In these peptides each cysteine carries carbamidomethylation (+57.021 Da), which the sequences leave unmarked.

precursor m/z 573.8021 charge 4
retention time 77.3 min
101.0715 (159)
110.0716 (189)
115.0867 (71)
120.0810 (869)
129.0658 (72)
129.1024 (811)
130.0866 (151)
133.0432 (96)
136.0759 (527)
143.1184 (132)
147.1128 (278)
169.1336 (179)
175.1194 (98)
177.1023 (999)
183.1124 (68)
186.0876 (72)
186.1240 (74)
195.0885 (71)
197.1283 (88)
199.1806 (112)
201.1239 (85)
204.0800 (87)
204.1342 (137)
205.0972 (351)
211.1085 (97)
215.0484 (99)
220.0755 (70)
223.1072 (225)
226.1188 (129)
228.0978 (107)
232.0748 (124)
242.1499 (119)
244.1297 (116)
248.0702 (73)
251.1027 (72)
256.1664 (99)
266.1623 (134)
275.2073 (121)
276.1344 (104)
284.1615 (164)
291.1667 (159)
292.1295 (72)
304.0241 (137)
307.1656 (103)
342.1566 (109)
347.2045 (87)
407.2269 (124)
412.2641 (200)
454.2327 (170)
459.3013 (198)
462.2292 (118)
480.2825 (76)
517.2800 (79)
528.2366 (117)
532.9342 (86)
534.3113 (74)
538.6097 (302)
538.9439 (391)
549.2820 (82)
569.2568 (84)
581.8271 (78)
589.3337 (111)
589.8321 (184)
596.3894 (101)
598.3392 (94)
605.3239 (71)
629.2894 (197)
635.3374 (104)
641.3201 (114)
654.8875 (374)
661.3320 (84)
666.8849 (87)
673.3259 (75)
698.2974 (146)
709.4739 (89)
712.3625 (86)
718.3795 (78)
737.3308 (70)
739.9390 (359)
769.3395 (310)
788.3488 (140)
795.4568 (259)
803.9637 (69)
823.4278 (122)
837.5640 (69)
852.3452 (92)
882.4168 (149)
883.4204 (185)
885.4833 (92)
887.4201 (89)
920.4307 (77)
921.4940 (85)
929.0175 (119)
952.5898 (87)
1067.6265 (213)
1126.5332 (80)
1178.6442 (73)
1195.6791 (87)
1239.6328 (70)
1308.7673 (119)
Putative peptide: GFACSYQGILQDDKLALHKK 99%
Formula: C102H162N28O30S
Calculated mass: 2291.1732 Da
Error: +2.6 ppm
Explained intensity: 56%
Bonds covered: 16 of 19
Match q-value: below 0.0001
Protein match: Molybdopterin molybdenumtransferase (moeA_2, A0AAI8MNR8)
Residues: 212-231
Species: Helicobacter cinaedi
Neutral mass: 2291.179 Da
Fragment matches: immonium Q (101.0715), immonium H (110.0716), immonium F (120.0810), y1-H2O (129.1024), y1-NH3 (130.0866), immonium C(cam) (133.0432), immonium Y (136.0759), y1 (147.1128), a2 (177.1023), QG internal (186.0876), AC-CO internal (204.0800), b2 (205.0972), CS-CO internal (220.0755), SY-CO internal (223.1072), AC internal (232.0748), LQ internal (242.1499), DK internal (244.1297), CS internal (248.0702), SY internal (251.1027), HK internal (266.1623), y2 (275.2073), b3 (276.1344), YQ internal (292.1295), y3 (412.2641), y9^2 (534.3113), y10-H2O^2 (589.3337), y10-NH3^2 (589.8321), y5 (596.3894), y10^2 (598.3392), y11^2 (654.8875), b18^3 (673.3259), y6 (709.4739), y13^2 (739.9390), y14-NH3^2 (795.4568), y14^2 (803.9637), y7 (837.5640), y15^2 (885.4833), y16^2 (929.0175), y8 (952.5898), y9 (1067.6265), y10-NH3 (1178.6442), y10 (1195.6791), y11 (1308.7673)

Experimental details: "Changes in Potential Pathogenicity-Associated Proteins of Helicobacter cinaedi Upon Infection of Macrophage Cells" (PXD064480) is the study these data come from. Species of origin: Helicobacter cinaedi CCUG 18818 = ATCC BAA-847. Recorded for this sample: strain: ATCC BAA-847. The protein sample was treated with trypsin for digestion. Instrument = Q Exactive HF.